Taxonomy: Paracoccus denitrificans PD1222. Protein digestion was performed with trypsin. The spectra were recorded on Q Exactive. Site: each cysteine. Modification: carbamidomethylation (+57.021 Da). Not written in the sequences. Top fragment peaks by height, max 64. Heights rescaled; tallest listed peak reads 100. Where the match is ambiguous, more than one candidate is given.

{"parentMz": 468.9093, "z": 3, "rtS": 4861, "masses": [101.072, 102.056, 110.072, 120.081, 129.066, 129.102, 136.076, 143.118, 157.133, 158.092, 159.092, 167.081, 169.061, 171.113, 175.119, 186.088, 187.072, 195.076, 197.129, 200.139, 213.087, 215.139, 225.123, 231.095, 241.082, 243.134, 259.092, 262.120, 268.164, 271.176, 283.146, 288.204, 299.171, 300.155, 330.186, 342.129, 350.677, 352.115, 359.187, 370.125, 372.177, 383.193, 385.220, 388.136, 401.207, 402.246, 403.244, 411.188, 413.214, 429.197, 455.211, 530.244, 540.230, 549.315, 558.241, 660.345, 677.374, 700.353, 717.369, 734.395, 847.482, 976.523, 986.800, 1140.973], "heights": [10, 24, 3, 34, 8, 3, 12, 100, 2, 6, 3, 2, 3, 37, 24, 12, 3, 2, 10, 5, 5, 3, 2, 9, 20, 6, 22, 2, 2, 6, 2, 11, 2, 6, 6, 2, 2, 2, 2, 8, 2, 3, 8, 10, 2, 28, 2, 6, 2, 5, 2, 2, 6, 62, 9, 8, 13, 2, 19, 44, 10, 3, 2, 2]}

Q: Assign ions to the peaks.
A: 175.119 y1 | 288.204 y2 | 402.246 y3 | 549.315 y4 | 677.374 y5 | 734.395 y6 | 847.482 y7 | 976.523 y8 | 171.113 b2 | 300.155 b3 | 429.197 b4 | 558.241 b5 | 158.092 y1-NH3 | 271.176 y2-NH3 | 385.220 y3-NH3 | 660.345 y5-NH3 | 717.369 y6-NH3 | 359.187 y6-NH3++ | 411.188 b4-H2O | 540.230 b5-H2O | 143.118 a2 | 530.244 a5 | 186.088 internal-GQ | 215.139 internal-LE-CO | 225.123 internal-LE-H2O | 241.082 internal-EE-H2O | 243.134 internal-LE | 259.092 internal-EE | 262.120 internal-FN | 299.171 internal-IGQ | 370.125 internal-EEE-H2O | 372.177 internal-LEE | 388.136 internal-EEE | 101.072 Q immonium | 102.056 E immonium | 120.081 F immonium

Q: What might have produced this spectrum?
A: GLEEEIGQFNIR
ID confidence: near certain, 99%

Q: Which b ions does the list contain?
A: b2, b3, b4 and b5.

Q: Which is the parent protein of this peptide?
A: Nitrite/sulfite reductase, hemoprotein beta-component, ferrodoxin domain protein (Pden_0655, A1AZS3), residues 441 to 452.

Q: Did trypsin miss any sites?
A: There are none.

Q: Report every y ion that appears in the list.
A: y1, y2, y3, y4, y5, y6, y7 and y8.